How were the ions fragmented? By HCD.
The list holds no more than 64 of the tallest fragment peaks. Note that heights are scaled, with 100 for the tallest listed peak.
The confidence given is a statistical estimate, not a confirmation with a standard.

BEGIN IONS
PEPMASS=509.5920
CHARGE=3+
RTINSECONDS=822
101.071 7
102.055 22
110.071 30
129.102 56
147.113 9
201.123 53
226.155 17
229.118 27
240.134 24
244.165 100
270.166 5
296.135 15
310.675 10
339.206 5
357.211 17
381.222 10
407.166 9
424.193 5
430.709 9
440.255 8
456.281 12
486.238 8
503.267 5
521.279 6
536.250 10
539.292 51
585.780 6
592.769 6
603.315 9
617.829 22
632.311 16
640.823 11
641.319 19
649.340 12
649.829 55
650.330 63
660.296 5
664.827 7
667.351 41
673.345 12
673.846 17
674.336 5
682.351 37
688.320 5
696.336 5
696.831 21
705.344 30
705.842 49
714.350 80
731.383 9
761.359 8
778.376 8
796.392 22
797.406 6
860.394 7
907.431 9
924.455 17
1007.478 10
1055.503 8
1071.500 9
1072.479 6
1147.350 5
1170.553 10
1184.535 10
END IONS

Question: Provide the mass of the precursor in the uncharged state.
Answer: (m/z − 1.00728) × 3 = 1525.754 Da.

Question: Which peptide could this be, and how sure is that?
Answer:
  VEKVM(+15.99)QEQGTHPK (prob. 99%)

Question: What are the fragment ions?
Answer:
y2 244.165
y12²⁺ 714.350
y6-NH3 650.330
y1-H2O 129.102
y11²⁺ 649.829
a2 201.123
y5 539.292
y12-NH3²⁺ 705.842
y6 667.351
y12-CH4SO²⁺ 682.351
y12-H2O²⁺ 705.344
H immonium 110.071
b2 229.118
y11-CH4SO²⁺ 617.829
y7 796.392
E immonium 102.055
y11-NH3²⁺ 641.319
b3 357.211
y2-H2O 226.155
y8 924.455
internal-GTH 296.135
b4 456.281
y6-H2O 649.340
y11-H2O²⁺ 640.823
y3 381.222
y9²⁺ 536.250
y10 1170.553
b5 603.315
b6 731.383
y8-NH3 907.431
b7²⁺ 430.709
y1 147.113
y9 1071.500
y7-H2O 778.376
Q immonium 101.071
y10²⁺ 585.780
y5-H2O 521.279
b3-H2O 339.206
internal-QGTH 424.193
internal-KVM(+15.99)Q 503.267